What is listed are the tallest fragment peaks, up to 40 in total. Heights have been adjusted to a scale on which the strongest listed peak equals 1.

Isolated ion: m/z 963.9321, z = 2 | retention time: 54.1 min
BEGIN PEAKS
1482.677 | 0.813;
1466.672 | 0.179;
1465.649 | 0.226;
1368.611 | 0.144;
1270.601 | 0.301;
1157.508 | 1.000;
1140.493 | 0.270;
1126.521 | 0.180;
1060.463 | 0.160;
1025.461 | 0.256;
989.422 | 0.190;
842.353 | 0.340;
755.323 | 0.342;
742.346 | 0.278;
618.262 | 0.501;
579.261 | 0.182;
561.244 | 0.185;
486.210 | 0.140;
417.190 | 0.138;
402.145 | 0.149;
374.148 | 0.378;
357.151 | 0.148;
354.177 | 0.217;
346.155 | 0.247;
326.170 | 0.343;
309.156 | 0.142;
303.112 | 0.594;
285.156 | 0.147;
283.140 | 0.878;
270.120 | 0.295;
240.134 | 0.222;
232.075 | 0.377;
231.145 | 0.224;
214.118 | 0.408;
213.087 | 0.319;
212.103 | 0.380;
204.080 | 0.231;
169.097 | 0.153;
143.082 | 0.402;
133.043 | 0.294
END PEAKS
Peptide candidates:
- AAAC(+57.02)APDLPAFSHGGFSHN (confidence 0.99)
Mods: carbamidomethylation on C4; Formula: C84H119N25O26S; Calculated mass: 1925.8479 Da; Error: +0.9 ppm; Explained intensity: 73%; Backbone bonds with an ion: 14 of 18; From protein: Amine oxidase [copper-containing] 3 (AOC3, Q16853); Residues: 745-763; Taxon: Homo sapiens
Peak assignments:
| m/z | ion |
|---|---|
| 133.043 | immonium C(cam) |
| 143.082 | b2 |
| 169.097 | int AP |
| 204.080 | int AC(+57.02)-28 |
| 213.087 | int PD |
| 214.118 | b3 |
| 232.075 | int AC(+57.02) |
| 270.120 | y2 |
| 303.112 | int AAC(+57.02) |
| 326.170 | int PDL |
| 346.155 | a4 |
| 357.151 | y3 |
| 374.148 | b4 |
| 486.210 | y4-18 |
| 561.244 | y5 |
| 579.261 | y11(2+) |
| 618.262 | y6 |
| 755.323 | y7 |
| 842.353 | y8 |
| 989.422 | y9 |
| 1060.463 | y10 |
| 1140.493 | y11-17 |
| 1157.508 | y11 |
| 1270.601 | y12 |
| 1368.611 | y13-17 |
| 1465.649 | y14-17 |
| 1482.677 | y14 |

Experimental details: This one is from Homo sapiens. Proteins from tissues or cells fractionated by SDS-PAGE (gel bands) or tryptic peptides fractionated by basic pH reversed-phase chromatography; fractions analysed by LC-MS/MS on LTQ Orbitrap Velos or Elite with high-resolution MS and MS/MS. The sample: clinical group: histologically normal; time: adult; material: colon; extract: basic reversed-phase peptide fractionation; method: basic reversed-phase fractionation, LTQ Orbitrap Elite; fraction: 14. Fragmentation technique: HCD.